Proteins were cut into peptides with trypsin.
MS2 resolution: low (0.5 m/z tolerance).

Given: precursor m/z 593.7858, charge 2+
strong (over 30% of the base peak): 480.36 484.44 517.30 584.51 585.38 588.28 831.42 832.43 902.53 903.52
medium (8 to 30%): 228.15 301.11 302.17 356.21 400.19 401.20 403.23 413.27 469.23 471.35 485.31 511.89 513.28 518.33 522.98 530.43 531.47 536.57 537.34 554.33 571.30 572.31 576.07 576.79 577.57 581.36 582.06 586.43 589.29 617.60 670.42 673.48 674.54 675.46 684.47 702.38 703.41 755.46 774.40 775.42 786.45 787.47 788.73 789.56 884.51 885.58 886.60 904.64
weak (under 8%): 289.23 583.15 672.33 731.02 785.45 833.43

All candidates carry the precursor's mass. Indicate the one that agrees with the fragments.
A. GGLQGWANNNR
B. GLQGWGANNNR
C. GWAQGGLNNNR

A, which is GGLQGWANNNR.

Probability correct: 99%
Fragment matches:
- 831.42: y7
- 588.28: y5
- 517.30: y4
- 832.43: y7 isotope
- 480.36: y8 2+
- 584.51: precursor-H2O 2+
- 774.40: y6
- 571.30: y5-NH3 or a6
- 670.42: b7
- 403.23: y3
- 356.21: b4
- 589.29: y5 isotope
- 775.42: y6 isotope
- 228.15: b3
- 413.27: b5
- 518.33: y4 isotope
- 581.36: b6-H2O
- 289.23: y2